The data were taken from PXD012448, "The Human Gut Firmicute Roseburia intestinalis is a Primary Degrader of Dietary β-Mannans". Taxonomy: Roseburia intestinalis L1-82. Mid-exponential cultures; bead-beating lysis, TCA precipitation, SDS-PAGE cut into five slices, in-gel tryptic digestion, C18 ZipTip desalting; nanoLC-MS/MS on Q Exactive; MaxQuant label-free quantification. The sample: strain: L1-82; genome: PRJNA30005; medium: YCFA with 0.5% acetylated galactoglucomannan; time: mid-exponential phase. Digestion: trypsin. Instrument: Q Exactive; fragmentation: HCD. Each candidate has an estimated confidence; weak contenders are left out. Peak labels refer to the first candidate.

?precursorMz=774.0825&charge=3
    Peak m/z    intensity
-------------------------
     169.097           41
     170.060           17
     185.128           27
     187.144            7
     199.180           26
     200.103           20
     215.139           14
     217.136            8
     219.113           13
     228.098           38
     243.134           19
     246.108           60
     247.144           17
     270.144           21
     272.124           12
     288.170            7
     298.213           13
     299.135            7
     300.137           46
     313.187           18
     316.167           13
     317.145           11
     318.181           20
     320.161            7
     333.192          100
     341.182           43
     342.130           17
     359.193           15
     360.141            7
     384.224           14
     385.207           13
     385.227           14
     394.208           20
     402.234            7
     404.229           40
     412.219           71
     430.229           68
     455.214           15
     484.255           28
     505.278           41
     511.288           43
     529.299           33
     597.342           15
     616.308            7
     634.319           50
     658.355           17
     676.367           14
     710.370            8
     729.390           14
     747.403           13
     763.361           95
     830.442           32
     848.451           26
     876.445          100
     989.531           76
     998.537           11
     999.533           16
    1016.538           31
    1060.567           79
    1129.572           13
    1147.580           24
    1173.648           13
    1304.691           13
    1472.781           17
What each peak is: {"333.192": "y2 +WK", "404.229": "y3 +A", "505.278": "y4 +T", "634.319": "y5 +E", "763.361": "y6 +E", "876.445": "y7 +I", "989.531": "y8 +L", "1060.567": "y9 +A", "1173.648": "y10 +I", "1304.691": "y11 +M", "1472.781": "y13 +PA", "246.108": "b3 +SGT", "359.193": "b4 +L", "430.229": "b5 +A", "529.299": "b6 +V", "676.367": "b7 +F", "747.403": "b8 +A", "848.451": "b9 +T", "1016.538": "b11 +PA", "1147.580": "b12 +M", "316.167": "y2-NH3", "616.308": "y5-H2O", "228.098": "b3-H2O", "341.182": "b4-H2O", "412.219": "b5-H2O", "511.288": "b6-H2O", "658.355": "b7-H2O", "729.390": "b8-H2O", "830.442": "b9-H2O", "998.537": "b11-H2O", "1129.572": "b12-H2O", "402.234": "a5", "169.097": "int. PA", "185.128": "int. LA", "187.144": "int. TL-CO", "215.139": "int. TL", "219.113": "int. FA", "243.134": "int. IE", "247.144": "int. VF", "270.144": "int. ATP", "298.213": "int. IAL", "300.137": "int. PAM", "318.181": "int. AVF", "320.161": "int. FAT", "342.130": "int. EET-H2O", "360.141": "int. EET", "484.255": "int. PAMIA", "597.342": "int. PAMIAL"}
Best hit: SGTLAVFATPAMIALIEETAWK
Confidence: 0.99
Chemical formula: C107H170N24O31S | Theoretical neutral mass: 2319.2185 Da | Precursor mass error: +3.1 ppm | Explained intensity: 87% | Bonds covered: 17 of 21 | Protein: Fluoroacetyl-CoA thioesterase (flK, C7GFP3) | Protein's organism: Roseburia intestinalis | Observed mass: 2319.226 Da | Order not shown by the fragments: S1-T3, P10-A11, W21-K22